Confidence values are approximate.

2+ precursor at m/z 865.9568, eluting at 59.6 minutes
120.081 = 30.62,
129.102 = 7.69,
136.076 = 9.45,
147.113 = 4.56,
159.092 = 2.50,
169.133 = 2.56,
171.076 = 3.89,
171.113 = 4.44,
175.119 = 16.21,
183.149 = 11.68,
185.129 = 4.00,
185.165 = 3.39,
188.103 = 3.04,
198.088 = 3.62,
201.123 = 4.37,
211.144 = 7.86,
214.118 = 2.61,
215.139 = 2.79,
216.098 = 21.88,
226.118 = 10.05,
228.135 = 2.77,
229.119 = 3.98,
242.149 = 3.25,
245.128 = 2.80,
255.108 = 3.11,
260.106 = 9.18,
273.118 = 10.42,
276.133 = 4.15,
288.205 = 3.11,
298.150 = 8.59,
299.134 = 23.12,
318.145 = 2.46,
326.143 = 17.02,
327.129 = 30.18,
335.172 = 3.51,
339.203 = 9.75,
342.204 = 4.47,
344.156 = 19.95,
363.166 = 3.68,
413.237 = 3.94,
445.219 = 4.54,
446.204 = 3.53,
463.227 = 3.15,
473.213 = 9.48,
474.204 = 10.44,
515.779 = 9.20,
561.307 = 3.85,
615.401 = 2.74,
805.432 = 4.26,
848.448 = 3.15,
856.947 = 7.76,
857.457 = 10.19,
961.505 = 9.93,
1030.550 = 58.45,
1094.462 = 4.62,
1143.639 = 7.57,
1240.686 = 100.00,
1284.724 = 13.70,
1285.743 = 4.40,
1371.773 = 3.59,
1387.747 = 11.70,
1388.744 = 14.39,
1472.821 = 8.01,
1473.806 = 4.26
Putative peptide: QSGAFPLPQLMSWLR (prob. 99%)
Molecular formula: C80H123N21O20S
Precursor mass error: +1.0 ppm
Matched intensity: 71%
Bonds covered: 10 of 14
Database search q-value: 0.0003
Peak identities: {"120.081": "F immonium", "159.092": "W immonium", "175.119": "y1", "183.149": "int(PL-CO)", "188.103": "a2", "198.088": "b2-H2O", "211.144": "int(PL)", "216.098": "b2", "226.118": "int(PQ)", "242.149": "int(QL)", "245.128": "a3", "255.108": "b3-H2O", "273.118": "b3", "276.133": "int(GAF)", "288.205": "y2", "326.143": "b4-H2O", "327.129": "b4-NH3", "339.203": "int(LPQ)", "344.156": "b4", "363.166": "int(SGAF)", "473.213": "b5-H2O", "474.204": "b5-NH3", "515.779": "y8^2", "561.307": "y4", "805.432": "y6", "856.947": "parent-H2O^2", "1030.550": "y8", "1143.639": "y9", "1240.686": "y10", "1387.747": "y11", "1388.744": "y11 M+1"}

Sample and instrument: Proteins were subjected to digestion with trypsin. Instrument | Q Exactive.